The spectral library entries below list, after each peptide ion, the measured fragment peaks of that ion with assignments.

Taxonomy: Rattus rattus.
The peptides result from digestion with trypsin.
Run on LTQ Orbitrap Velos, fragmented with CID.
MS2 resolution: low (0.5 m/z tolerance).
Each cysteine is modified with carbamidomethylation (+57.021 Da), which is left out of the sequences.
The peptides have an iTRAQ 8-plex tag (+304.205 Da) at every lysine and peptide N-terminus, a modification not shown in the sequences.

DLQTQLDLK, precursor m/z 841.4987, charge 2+
420.3=68 [b1],
421.2=5 [b1 M+1],
451.3=33 [y1],
533.3=15 [b2],
563.4=5,
564.4=80 [y2],
565.4=14 [y2 M+1],
631.1=14,
661.4=38 [b3],
662.4=8,
679.5=16 [y3],
688.4=10,
689.2=7,
718.5=5,
744.5=8 [b4-H2O],
761.5=5,
762.5=9 [b4],
792.5=15 [y4],
872.5=5 [b5-H2O],
890.5=21 [b5],
891.5=7 [b5 M+1],
903.7=6 [y5-NH3],
920.7=6 [y5],
985.6=5 [b6-H2O],
1003.7=20 [b6 or y6-H2O],
1004.6=11,
1021.7=29 [y6],
1022.7=11 [y6 M+1],
1100.6=7 [b7-H2O],
1101.6=6,
1117.6=7,
1118.6=100 [b7],
1119.6=42 [b7 M+1],
1132.7=7 [y7-NH3],
1149.7=9 [y7],
1150.6=5 [y7 M+1],
1231.7=25 [b8],
1232.7=16 [b8 M+1],
1248.6=11,
1249.8=6,
1262.7=33 [y8],
1263.7=17 [y8 M+1],
1333.7=7,
1359.7=12,
1360.7=12,
1376.8=10,
1377.7=83,
1378.7=48,
1445.7=6,
1459.8=6,
1460.8=5,
1461.7=13,
1462.9=13,
1463.8=22,
1464.7=15,
1517.9=5,
1533.8=5,
1534.8=5,
1535.8=8,
1536.8=7,
1537.9=7,
1538.9=5,
1539.8=7,
1540.8=6
Confidence: 99%